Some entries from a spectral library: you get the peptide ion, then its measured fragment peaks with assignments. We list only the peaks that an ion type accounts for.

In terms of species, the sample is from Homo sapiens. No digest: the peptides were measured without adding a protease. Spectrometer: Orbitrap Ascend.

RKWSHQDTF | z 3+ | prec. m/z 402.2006
110.071 (171) (imm. H), 120.081 (999) (imm. F), 166.086 (364) (y1+),
285.204 (32) (b2+), 558.316 (28) (b4+), 667.380 (161) (a5+),
695.376 (348) (b5+), 806.407 (69) (b6-NH3+), 823.433 (164) (b6+),
921.438 (137) (b7-NH3+), 938.459 (636) (b7+), 1021.493 (154) (b8-H2O+),
1039.508 (173) (b8+)
Assignment confidence: confident, 99%

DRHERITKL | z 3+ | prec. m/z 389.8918
110.071 (31) (imm. H), 132.102 (99) (y1+), 255.109 (72) (b2-NH3+),
272.136 (52) (b2+), 383.888 (46) (precursor-H2O+++), 409.195 (27) (b3+),
499.336 (22) (RITK internal), 509.782 (29) (b8-H2O++), 538.237 (37) (b4+),
579.313 (19) (RHER internal), 677.313 (156) (b5-NH3+), 694.338 (172) (b5+),
779.426 (19) (a6+), 790.395 (34) (b6-NH3+), 807.422 (39) (b6+),
880.474 (174) (a7+), 890.460 (200) (b7-H2O+), 891.443 (39) (b7-NH3+),
896.531 (32) (y7+), 908.471 (261) (b7+), 1018.549 (39) (b8-H2O+),
1019.544 (172) (b8-NH3+), 1036.566 (999) (b8+), 1052.633 (119) (y8+),
1167.660 (679) (precursor+)
Assignment confidence: confident, 99%

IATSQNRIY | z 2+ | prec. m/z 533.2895
136.076 (76) (imm. Y), 157.134 (169) (a2+), 161.093 (20) (TS-CO internal),
171.077 (21) (TS-H2O internal), 182.081 (118) (y1+), 185.129 (132) (b2+),
189.087 (27) (TS internal), 286.177 (33) (b3+), 295.166 (38) (y2+),
347.187 (18) (y5++), 355.197 (17) (b4-H2O+), 390.705 (25) (y6++),
433.748 (21) (b8-H2O++), 441.228 (31) (y7++), 451.268 (20) (y3+),
565.311 (168) (y4+), 676.343 (17) (y5-NH3+), 693.369 (194) (y5+),
743.415 (17) (a7+), 753.404 (85) (b7-H2O+), 771.414 (123) (b7+),
780.400 (376) (y6+), 863.439 (101) (y7-H2O+), 864.425 (24) (y7-NH3+),
881.449 (999) (y7+), 934.481 (226) (y8-H2O+), 952.486 (462) (y8+)
Assignment confidence: confident, 99%

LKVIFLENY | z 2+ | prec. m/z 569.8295
120.081 (295) (imm. F), 136.076 (999) (imm. Y), 182.081 (234) (y1+),
242.187 (119) (b2+), 279.098 (116) (y2-NH3+), 296.125 (95) (y2+),
341.256 (53) (b3+), 454.340 (116) (b4+), 504.248 (49) (FLEN internal),
538.256 (53) (y4+), 601.408 (100) (b5+), 714.493 (87) (b6+),
843.529 (63) (b7+), 957.578 (75) (b8+)
Assignment confidence: confident, 99%

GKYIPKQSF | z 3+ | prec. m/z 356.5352
120.081 (999) (imm. F), 136.076 (167) (imm. Y), 166.086 (213) (y1+),
169.097 (43) (b2-NH3+), 186.124 (385) (b2+), 198.087 (27) (QS-H2O internal),
216.098 (42) (QS internal), 226.155 (291) (PK internal), 253.119 (34) (y2+),
295.153 (30) (y5-NH3++), 303.666 (56) (y5++), 321.192 (32) (a3+),
331.177 (299) (b3-H2O+), 344.193 (30) (KQS internal), 349.187 (308) (b3+),
354.214 (152) (PKQ internal), 363.167 (67) (y3-H2O+), 405.250 (24) (KYI internal),
434.277 (418) (a4+), 441.246 (139) (PKQS internal), 445.245 (22) (b4-NH3+),
462.271 (200) (b4+), 509.272 (100) (y4+), 588.314 (27) (y5-H2O+),
606.325 (133) (y5+), 687.421 (29) (b6+)
Assignment confidence: confident, 99%

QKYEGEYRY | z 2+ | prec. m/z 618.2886
136.076 (125) (imm. Y), 182.082 (136) (y1+), 239.150 (178) (b2-H2O+),
240.134 (198) (b2-NH3+), 338.184 (35) (y2+), 403.200 (81) (b3-NH3+),
501.245 (172) (y3+), 518.746 (47) (b8-H2O++), 532.242 (52) (b4-NH3+),
609.778 (360) (precursor-NH3++), 687.310 (403) (y5+), 798.341 (61) (y6-H2O+),
816.352 (465) (y6+), 979.417 (999) (y7+), 1054.497 (114) (b8+)
Assignment confidence: confident, 99%